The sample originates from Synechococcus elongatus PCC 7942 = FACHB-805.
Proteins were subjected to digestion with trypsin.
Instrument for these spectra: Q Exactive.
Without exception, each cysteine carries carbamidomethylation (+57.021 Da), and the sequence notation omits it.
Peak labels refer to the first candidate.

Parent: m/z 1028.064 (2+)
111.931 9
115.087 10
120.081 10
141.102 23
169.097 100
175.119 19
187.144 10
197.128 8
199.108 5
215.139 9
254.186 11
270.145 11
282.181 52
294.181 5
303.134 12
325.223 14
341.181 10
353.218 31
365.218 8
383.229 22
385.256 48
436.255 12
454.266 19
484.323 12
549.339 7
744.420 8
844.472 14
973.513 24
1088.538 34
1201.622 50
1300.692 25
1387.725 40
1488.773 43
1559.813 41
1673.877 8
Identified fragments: y1+ 175.119; y3+ 385.256; y4+ 484.323; y7+ 844.472; y8+ 973.513; y9+ 1088.538; y10+ 1201.622; y11+ 1300.692; y12+ 1387.725; y13+ 1488.773; y14+ 1559.813; b2+ 215.139; b4+ 383.229; b2-H2O+ 197.128; b3-H2O+ 294.181; b4-H2O+ 365.218; b6-H2O+ 549.339; a2+ 187.144; int. PA-CO 141.102; int. PA 169.097; int. TP 199.108; int. TPA 270.145; int. PAI 282.181; int. PAIA 353.218; int. PAIAT 454.266
Interpretation: LTPAIATSVIDETMQVPLR
Confidence: firm, 99%
Lower-ranked matches: none found
Modifications: none
Molecular formula: C90H155N23O29S
Bond coverage: 13 of 18
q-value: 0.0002
Precursor neutral mass: 2054.113 Da
Order not fixed by the main ion series: L1-T2, P3-A4, T13-Q15, P17-L18